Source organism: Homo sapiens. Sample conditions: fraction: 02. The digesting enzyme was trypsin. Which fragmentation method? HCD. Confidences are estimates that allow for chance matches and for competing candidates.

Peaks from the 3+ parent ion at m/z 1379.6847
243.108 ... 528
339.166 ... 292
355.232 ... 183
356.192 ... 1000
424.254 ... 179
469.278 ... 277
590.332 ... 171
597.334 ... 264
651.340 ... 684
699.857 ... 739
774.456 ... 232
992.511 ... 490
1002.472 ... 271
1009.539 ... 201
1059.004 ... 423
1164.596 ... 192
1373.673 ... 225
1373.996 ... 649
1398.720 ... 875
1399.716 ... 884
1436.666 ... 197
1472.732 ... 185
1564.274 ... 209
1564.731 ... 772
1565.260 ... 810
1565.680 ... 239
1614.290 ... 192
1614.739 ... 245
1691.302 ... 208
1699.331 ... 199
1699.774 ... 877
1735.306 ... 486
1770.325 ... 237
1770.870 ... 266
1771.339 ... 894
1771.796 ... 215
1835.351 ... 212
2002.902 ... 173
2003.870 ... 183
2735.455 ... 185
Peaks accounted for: y5 at 590.332, y7 at 774.456, y10 at 1164.596, y11++ at 651.340, y12 at 1398.720, y12++ at 699.857, y18 at 2002.902, y29++ at 1564.274, y32++ at 1699.331, y34++ at 1770.325, b2 at 243.108, b3 at 356.192, b4 at 469.278, b5 at 597.334, b10 at 1009.539, b3-NH3 at 339.166, b10-NH3 at 992.511, precursor-NH3+++ at 1373.673, internal-LLQ at 355.232, precursor-NH3+++ isotope at 1373.996, y12 isotope at 1399.716
Proposed sequence: QNLLQAAGNVGQASGELLQQIGESDTDPHFQDALMQLAK at M+1 (0.70); or QNLLQAAGNVGQASGELLQ[Deamidated]QIGESDTDPHFQDALMQLAK (0.10); or QNLLQAAGNVGQASGELLQQ[Deamidated]IGESDTDPHFQDALMQLAK (0.05); or anything else (0.15)
Protein's organism: Homo sapiens